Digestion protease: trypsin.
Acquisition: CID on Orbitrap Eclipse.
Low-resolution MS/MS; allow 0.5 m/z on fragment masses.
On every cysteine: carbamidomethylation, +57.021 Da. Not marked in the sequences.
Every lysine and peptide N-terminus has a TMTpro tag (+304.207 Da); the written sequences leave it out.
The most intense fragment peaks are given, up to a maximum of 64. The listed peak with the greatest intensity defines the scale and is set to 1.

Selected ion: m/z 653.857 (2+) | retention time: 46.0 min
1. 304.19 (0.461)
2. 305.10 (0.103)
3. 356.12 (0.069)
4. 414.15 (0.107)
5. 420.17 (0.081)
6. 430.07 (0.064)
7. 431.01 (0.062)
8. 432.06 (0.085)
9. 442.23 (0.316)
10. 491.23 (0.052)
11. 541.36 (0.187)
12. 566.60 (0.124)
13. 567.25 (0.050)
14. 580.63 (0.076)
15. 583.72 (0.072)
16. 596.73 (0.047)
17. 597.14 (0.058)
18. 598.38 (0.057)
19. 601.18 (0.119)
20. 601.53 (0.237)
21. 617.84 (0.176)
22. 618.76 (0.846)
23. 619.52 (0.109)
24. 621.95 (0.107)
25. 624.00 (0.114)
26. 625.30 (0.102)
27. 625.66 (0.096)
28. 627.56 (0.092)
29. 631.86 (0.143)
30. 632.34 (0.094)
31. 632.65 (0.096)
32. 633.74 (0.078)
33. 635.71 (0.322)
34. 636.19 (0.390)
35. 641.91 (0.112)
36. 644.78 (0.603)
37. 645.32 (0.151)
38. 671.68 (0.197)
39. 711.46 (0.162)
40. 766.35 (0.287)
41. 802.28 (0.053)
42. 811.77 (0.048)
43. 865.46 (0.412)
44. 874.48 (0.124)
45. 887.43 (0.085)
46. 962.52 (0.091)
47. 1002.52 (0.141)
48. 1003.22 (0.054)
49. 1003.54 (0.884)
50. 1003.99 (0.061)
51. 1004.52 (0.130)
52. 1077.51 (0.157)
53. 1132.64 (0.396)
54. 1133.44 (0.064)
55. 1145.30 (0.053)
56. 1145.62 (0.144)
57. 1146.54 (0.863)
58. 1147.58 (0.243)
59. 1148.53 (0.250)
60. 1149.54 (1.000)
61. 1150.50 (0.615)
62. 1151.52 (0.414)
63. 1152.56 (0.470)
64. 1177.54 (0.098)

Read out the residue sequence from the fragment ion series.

Taking the precursor at m/z 653.857 with its charge of 2+, we get a neutral mass of 1305.699 Da.

For the y series, read from the C-terminus and start from water plus a proton (19.018):
y2 304.19: +285.17 = a gap (could be E + R, or V + W, in either order)
y? 766.35: +462.16 = an unread stretch
y? 865.46: +99.11 = V
From: last y ion; to: whole peptide (MH+); difference: 441.25 = H with the terminal +304.21

The b-ion series, read from the N-terminus, with a start of 1.007 (one proton):
b1 442.23: +441.22 = H with the terminal +304.21
b2 541.36: +99.13 = V
b3 598.38: +57.02 = G
b4 711.46: +113.08 = L/I
b5 874.48: +163.02 = Y
b6 1003.54: +129.06 = E
b7 1132.64: +129.10 = E
From the last b ion up to MH+ less water: 156.06 = R

The matched sequence, HVGLYEER, has a theoretical mass of 1305.700 Da. Caveat: nothing in these steps tells L from I.

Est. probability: 0.99
Annotation:
- b6, 1003.54
- parent-H2O(2+), 644.78
- y2, 304.19
- y7, 865.46
- b7, 1132.64
- b1, 442.23
- y6, 766.35
- b2, 541.36
- b4, 711.46
- b5, 874.48
- a1, 414.15
- b7+i, 1133.44
- b3, 598.38